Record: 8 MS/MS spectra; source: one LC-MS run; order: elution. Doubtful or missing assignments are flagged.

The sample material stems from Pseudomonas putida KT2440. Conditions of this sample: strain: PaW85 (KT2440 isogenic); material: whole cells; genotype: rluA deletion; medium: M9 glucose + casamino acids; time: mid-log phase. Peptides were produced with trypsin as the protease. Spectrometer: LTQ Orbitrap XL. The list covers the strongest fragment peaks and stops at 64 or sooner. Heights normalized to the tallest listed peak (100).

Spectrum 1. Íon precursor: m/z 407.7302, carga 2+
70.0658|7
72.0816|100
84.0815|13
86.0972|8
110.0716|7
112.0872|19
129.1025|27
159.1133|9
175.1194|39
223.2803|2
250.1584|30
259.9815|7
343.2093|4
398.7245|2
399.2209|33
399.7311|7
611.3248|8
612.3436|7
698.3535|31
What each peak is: -
Best match: unidentified
Precursor neutral mass: 813.446 Da

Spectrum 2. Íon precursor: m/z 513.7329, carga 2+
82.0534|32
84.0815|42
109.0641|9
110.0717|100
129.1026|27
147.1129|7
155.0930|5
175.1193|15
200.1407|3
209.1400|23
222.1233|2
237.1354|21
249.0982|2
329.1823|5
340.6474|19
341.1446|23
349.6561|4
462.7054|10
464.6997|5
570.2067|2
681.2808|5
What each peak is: -
Best match: unassigned
Precursor neutral mass: 1025.451 Da

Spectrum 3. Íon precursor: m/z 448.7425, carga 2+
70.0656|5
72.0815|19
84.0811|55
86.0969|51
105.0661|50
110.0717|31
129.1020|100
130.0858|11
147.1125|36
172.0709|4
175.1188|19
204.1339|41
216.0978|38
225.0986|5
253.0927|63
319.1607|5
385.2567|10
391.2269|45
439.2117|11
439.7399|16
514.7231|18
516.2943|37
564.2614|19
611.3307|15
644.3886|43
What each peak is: 253.0927 b2+; 84.0811 immonium K-NH3; 86.0969 immonium L/I; 391.2269 y6++; 644.3886 y5+; 516.2943 y4+; 110.0717 immonium H; 175.1188 y1+; 439.7399 prec-H2O++; 385.2567 y3+; 70.0656 immonium P; 225.0986 a2+
Best match: DHKMPLR (fairly high)
Precursor mass error: +0.7 ppm; Cleavages seen: 5 of 6; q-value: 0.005; Organism: Pseudomonas putida; Precursor neutral mass: 895.470 Da

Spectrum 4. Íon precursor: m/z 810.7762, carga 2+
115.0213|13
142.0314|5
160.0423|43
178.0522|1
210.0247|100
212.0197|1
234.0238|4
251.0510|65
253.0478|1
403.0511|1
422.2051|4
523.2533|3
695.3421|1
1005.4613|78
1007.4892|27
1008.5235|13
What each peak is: -
Best match: not identified
Precursor neutral mass: 1619.538 Da

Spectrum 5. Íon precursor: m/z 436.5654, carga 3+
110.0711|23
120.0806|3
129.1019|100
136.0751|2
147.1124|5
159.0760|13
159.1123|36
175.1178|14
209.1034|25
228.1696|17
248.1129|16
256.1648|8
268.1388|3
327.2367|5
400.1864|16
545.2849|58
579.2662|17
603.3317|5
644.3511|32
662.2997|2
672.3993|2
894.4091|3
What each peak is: -
Best match: not identified
Precursor neutral mass: 1306.674 Da

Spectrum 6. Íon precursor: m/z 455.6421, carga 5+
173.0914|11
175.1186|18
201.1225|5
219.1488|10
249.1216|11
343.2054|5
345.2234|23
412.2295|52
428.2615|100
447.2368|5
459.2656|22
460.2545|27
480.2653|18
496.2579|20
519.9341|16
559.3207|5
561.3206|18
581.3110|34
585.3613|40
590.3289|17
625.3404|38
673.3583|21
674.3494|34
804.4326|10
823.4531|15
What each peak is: -
Best match: unknown
Precursor neutral mass: 2273.174 Da

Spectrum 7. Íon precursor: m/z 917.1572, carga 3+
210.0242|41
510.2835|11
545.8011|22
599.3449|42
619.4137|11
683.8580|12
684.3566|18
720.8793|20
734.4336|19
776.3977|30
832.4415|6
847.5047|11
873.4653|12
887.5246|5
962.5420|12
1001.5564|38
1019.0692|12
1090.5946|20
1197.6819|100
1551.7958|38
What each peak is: -
Best match: not identified
Precursor neutral mass: 2748.450 Da

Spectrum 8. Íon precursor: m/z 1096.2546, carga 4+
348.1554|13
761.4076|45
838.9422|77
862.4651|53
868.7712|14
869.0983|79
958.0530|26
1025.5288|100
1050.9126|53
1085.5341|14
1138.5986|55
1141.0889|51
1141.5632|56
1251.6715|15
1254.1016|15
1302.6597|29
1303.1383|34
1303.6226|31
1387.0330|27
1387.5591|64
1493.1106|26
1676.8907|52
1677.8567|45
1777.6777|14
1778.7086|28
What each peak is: -
Best match: unknown
Precursor neutral mass: 4380.989 Da